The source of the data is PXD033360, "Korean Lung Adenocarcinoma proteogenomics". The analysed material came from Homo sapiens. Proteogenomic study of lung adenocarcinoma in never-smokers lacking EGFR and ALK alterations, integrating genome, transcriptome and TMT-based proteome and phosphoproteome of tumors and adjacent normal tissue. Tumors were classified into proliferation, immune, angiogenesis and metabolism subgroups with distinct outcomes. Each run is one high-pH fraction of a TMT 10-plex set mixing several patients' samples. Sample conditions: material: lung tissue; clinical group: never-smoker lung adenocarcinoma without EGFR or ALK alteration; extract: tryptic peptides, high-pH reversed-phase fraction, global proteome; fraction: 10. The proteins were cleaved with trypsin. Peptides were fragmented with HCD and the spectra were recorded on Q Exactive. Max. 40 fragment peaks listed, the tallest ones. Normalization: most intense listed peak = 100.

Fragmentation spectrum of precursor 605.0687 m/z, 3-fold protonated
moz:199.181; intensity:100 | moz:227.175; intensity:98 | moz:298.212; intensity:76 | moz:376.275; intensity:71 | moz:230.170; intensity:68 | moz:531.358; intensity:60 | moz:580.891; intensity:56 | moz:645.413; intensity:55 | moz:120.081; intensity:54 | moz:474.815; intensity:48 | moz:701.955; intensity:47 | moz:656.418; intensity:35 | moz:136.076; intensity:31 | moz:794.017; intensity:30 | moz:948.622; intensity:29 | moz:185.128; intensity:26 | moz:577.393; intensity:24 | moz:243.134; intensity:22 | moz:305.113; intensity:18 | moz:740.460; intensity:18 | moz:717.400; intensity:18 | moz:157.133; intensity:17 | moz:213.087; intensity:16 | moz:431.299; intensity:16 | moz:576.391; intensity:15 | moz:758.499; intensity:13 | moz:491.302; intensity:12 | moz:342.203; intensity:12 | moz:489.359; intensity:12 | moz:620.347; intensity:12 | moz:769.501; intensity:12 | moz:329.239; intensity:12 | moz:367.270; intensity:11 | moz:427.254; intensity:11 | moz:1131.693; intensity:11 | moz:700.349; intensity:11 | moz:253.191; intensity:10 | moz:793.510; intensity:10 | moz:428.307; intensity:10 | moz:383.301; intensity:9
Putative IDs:
1) LIALLEVLSQK(tmt)K(tmt) (0.99)
Formula: C79[13C]8H155N17[15N]2O21 | Precursor error: -0.6 ppm | Bonds covered: 10 of 11 | Observed mass: 1812.184 Da | Order not fixed by the main ion series: none
Peaks accounted for: 157.133 [int. IA-CO], 185.128 [int. IA], 199.181 [a2], 227.175 [b2], 230.170 [cleaved tag], 243.134 [int. LE], 298.212 [b3], 342.203 [int. LEV], 367.270 [y2++], 376.275 [y1], 427.254 [int. ALLE], 431.299 [y3++], 474.815 [y4++], 531.358 [y5++], 580.891 [y6++], 645.413 [y7++], 701.955 [y8++], 758.499 [y9++], 794.017 [y10++], 948.622 [y4]